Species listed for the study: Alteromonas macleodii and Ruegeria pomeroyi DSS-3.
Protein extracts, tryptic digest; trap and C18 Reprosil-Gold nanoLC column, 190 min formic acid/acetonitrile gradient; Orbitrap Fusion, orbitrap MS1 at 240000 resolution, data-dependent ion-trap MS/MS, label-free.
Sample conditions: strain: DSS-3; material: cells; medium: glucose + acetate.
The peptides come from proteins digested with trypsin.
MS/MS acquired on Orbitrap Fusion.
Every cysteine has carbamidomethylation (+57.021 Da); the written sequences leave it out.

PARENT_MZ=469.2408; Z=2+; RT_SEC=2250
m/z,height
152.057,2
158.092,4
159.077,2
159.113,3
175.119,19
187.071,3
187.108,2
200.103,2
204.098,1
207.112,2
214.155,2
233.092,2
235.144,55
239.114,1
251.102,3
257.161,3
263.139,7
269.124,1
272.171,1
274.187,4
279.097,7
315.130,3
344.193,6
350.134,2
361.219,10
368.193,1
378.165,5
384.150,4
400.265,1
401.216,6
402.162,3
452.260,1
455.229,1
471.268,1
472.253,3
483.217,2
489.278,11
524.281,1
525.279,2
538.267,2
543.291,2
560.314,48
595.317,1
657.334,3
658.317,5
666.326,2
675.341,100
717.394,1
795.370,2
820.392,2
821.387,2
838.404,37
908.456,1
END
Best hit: VYDAQSVR
P(correct): 0.99
PTMs: none; Formula: C40H64N12O14; Calculated mass: 936.4665 Da; Error: +0.6 ppm; Cleavages seen: 7 of 7; Protein: Chaperonin, 33 kDa (hslO, Q5LWH7); Position in protein: 261-268; Precursor neutral mass: 936.467 Da; Order not shown by the fragments: none
Fragment annotation:
mz,ion
158.092,y1-NH3
159.077,int. DA-CO
159.113,int. SV-CO
175.119,y1
187.071,int. DA
187.108,int. SV
200.103,int. AQ
235.144,a2
251.102,int. YD-CO
257.161,y2-NH3
263.139,b2
274.187,y2
279.097,int. YD
315.130,int. DAQ
344.193,y3-NH3
350.134,int. YDA
361.219,y3
378.165,b3
402.162,int. DAQS
471.268,y4-H2O
472.253,y4-NH3
489.278,y4
543.291,y5-NH3
560.314,y5
657.334,y6-H2O
658.317,y6-NH3
675.341,y6
820.392,y7-H2O
838.404,y7